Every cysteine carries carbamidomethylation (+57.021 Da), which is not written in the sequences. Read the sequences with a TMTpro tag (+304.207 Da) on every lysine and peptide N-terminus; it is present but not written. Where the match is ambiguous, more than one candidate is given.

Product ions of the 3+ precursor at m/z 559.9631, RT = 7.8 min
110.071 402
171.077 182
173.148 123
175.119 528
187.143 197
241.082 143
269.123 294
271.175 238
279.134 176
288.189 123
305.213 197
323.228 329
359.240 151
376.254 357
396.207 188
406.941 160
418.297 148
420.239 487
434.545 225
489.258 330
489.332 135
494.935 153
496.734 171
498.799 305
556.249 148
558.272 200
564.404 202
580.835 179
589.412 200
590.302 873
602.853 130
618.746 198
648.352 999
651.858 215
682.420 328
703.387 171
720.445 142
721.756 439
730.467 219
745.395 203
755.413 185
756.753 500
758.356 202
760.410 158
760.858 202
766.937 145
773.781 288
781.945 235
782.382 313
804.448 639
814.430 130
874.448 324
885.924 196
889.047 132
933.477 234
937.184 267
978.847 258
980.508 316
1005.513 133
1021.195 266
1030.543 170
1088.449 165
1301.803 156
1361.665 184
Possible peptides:
  DIDPETITWQR, very strong, 99%
PTMs: only the fixed ones | Chemical formula: C68[13C]7H117N17[15N]2O24 | Calculated mass: 1676.8694 Da | Mass error: -1.2 ppm | Share of listed intensity explained: 31% | Cleavages seen: 8 of 10 | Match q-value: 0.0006 | Protein: C-1-tetrahydrofolate synthase, cytoplasmic (MTHFD1, P11586) | Location: 522-532 | Protein's organism: Homo sapiens | Termini: one end was not made by the enzyme
Peaks accounted for: {"b3": 648.35, "y4": 590.30, "y6": 804.45, "y1": 175.12, "b1": 420.24, "y3": 489.26, "b5": 874.45, "y7": 933.48, "b4": 745.40, "tag ion": 305.21, "y5": 703.39, "y8": 1030.54}

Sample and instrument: Species sampled: Homo sapiens. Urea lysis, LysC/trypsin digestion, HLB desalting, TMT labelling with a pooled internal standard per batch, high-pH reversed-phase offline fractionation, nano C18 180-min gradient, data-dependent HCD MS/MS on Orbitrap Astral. Recorded for this sample: run type: fraction series; material: spinal cord tissue; extract: high-pH reversed-phase peptide fraction; fraction: 56. Proteins were digested with trypsin. Fragment spectra were generated by HCD and measured on Orbitrap Astral.